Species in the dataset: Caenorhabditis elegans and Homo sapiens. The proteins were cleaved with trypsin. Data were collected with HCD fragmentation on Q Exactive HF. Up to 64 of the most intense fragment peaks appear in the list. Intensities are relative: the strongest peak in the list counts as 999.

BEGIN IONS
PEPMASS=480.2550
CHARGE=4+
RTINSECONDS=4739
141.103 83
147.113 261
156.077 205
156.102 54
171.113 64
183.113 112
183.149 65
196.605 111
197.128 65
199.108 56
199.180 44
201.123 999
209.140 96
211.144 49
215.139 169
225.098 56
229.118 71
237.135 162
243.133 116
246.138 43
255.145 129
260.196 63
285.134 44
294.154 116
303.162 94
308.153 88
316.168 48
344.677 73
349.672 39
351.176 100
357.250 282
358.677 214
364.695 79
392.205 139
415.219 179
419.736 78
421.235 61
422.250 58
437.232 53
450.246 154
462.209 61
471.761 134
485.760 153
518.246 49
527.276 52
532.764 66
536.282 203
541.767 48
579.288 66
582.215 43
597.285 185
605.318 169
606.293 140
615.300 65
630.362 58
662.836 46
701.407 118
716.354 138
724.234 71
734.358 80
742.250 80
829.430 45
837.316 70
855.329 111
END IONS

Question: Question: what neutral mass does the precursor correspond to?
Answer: Computed: 1916.991 Da. Method: (m/z − 1.00728) × 4.

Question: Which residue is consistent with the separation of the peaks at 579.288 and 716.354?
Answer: The observed gap, 137.066, agrees with the residue mass of histidine (H), 137.059.

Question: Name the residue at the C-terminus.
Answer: H, histidine.

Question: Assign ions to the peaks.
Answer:
156.077: y1
255.145: y2
392.205: y3
196.605: y3++
246.138: y4++
605.318: y6
303.162: y6++
734.358: y7
199.108: b2
579.288: b6
716.354: b7
358.677: b7++
829.430: b8
415.219: b8++
471.761: b9++
536.282: b10++
237.135: y2-H2O
462.209: b5-H2O
349.672: b7-H2O++
527.276: b10-H2O++
171.113: a2
294.154: HGV internal
351.176: GGVH internal
615.300: PSHGVH internal

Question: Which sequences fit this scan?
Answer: TPSHGVHLIEIEGGVHVH, 99%

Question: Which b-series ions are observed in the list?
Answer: b2, b6, b7, b8, b9 and b10.

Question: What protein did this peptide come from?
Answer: Galectin (lec-6, Q9N384, Caenorhabditis elegans), residues 123 to 140 (not unique: other genes encoding it, 1).

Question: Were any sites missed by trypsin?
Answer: No missed cleavages.